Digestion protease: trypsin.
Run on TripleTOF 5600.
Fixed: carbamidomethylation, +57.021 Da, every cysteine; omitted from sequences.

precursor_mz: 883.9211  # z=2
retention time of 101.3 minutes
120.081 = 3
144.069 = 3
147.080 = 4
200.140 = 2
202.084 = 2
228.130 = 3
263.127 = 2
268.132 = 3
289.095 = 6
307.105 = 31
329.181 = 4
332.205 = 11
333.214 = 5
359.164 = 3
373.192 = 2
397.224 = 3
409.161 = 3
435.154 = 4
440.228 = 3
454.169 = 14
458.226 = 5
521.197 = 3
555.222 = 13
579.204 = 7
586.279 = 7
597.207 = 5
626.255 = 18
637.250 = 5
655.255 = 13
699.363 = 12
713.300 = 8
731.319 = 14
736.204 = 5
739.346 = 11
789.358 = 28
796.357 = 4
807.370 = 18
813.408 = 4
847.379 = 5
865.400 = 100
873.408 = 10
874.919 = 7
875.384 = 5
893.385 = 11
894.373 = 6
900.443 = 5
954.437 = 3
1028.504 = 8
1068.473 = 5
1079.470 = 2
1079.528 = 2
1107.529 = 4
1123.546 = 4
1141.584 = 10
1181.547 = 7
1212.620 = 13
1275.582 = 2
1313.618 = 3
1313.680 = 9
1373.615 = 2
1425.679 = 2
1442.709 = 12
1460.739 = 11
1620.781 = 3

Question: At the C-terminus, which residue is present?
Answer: It is glutamine (Q).

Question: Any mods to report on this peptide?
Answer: No, there is none to report.

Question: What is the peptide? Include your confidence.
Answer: NITEQINSQLATFCQ (near certain, 99%)

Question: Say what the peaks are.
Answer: 120.081 (F immonium), 200.140 (a2), 228.130 (b2), 289.095 (y2-H2O), 307.105 (y2), 329.181 (b3), 454.169 (y3), 458.226 (b4), 555.222 (y4), 586.279 (b5), 626.255 (y5), 699.363 (b6), 739.346 (y6), 813.408 (b7), 874.919 (precursor-H2O++), 900.443 (b8), 954.437 (y8), 1028.504 (b9), 1068.473 (y9), 1141.584 (b10), 1181.547 (y10), 1212.620 (b11), 1313.680 (b12), 1442.709 (b13-H2O), 1460.739 (b13), 1620.781 (b14)

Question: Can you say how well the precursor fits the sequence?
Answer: The calculated m/z comes out at 883.9225, for an error of -1.6 ppm.

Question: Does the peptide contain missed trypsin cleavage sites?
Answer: No.